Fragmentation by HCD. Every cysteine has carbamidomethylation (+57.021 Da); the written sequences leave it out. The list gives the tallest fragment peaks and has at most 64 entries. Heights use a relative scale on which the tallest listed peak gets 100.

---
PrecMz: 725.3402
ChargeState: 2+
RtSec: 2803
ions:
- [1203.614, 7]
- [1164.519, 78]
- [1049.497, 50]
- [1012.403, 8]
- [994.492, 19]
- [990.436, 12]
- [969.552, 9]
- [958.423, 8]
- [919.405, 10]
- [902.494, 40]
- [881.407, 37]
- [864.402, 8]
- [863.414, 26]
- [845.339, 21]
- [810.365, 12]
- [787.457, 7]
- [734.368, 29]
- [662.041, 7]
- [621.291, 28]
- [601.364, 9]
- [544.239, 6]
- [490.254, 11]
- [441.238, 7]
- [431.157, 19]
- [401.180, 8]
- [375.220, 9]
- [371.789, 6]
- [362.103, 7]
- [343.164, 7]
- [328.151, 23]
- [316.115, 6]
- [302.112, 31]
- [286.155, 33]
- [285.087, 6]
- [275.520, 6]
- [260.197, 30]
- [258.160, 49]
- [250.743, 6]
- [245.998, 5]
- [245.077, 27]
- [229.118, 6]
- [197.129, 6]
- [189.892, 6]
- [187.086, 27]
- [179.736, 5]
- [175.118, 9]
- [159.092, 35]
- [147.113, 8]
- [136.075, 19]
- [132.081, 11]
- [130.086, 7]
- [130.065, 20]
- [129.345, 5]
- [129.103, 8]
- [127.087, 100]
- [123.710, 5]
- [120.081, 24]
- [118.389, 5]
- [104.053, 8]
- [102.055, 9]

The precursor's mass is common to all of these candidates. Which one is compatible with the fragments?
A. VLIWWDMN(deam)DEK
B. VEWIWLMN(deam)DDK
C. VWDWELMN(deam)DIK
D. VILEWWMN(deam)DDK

C, sequence VWDWELMN(deam)DIK.

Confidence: 99%
Interpreted peaks: 1164.519 -> y9, 1049.497 -> y8, 258.160 -> a2, 159.092 -> W immonium, 286.155 -> b2, 260.197 -> y2, 734.368 -> y6, 621.291 -> y5, 863.414 -> y7, 431.157 -> internal-DWE, 490.254 -> y4, 102.055 -> E immonium, 375.220 -> y3, 104.053 -> M immonium, 147.113 -> y1, 401.180 -> b3, 129.103 -> y1-H2O, 130.086 -> y1-NH3, 362.103 -> internal-MN(deam)D, 544.239 -> internal-DWEL